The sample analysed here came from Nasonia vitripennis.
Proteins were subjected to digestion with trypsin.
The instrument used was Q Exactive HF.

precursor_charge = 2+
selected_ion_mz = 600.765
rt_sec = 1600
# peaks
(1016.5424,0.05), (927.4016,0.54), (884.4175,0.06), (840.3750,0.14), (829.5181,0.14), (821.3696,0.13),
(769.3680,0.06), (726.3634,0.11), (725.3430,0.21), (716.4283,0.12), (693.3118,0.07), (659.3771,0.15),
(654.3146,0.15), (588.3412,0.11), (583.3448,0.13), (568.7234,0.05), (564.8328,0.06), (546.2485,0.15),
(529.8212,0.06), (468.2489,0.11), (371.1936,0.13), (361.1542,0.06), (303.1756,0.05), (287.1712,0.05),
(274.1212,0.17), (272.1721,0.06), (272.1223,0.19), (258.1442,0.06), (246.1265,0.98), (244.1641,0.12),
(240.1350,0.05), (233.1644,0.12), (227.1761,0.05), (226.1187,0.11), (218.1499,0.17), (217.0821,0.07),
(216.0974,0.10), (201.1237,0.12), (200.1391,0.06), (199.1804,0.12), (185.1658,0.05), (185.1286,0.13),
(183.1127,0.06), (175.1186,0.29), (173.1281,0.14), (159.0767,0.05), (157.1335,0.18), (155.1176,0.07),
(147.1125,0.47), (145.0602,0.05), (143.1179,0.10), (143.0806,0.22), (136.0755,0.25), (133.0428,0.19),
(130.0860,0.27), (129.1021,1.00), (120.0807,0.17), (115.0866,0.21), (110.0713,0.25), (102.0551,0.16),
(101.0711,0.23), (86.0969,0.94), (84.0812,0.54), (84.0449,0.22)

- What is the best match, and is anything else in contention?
  1. C(cam)LSDAGESYAK (confidence 99%)

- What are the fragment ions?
  84.0449 immonium E-18; 84.0812 immonium K-17; 86.0969 immonium L/I; 102.0551 immonium E; 129.1021 y1-18; 130.0860 y1-17; 133.0428 a1; 136.0755 immonium Y; 147.1125 y1; 200.1391 y2-18; 201.1237 y2-17; 217.0821 int(ES); 218.1499 y2; 246.1265 a2; 274.1212 b2; 361.1542 b3; 468.2489 y4; 654.3146 y6; 725.3430 y7; 840.3750 y8; 927.4016 y9